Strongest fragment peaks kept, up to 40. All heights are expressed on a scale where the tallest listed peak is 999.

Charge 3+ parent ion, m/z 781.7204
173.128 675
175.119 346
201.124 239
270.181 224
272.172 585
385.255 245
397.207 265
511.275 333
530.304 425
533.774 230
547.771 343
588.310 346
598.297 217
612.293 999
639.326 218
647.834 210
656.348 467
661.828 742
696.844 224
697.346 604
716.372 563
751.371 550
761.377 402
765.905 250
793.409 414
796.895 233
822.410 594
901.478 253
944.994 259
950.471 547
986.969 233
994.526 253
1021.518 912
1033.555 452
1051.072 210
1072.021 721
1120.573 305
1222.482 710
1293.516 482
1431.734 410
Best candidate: SLGLEDRWHEVAQAYAEVNR
Certainty: 0.99
Close rivals: none close
Calculated monoisotopic mass: 2342.1404 Da; Backbone bonds with an ion: 10 of 19; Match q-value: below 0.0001; Precursor neutral mass: 2342.139 Da; Order not shown by the fragments: S1-L2, G3-L4, E5-H9, A16-N19
What each peak is: 173.128 is a2; 175.119 is y1; 201.124 is b2; 547.771 is b9²⁺; 588.310 is y5; 612.293 is b10²⁺; 661.828 is b11²⁺; 697.346 is b12²⁺; 751.371 is y6; 761.377 is b13²⁺; 796.895 is b14²⁺; 822.410 is y7; 950.471 is y8; 986.969 is y16²⁺; 1072.021 is y18²⁺; 1120.573 is y10

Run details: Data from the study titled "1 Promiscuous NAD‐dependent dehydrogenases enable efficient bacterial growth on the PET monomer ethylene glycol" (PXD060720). Biological source: Paracoccus denitrificans SD1. Sample conditions: material: cells. Protein cleavage by trypsin. Recorded with HCD fragmentation (instrument: Orbitrap Exploris 480).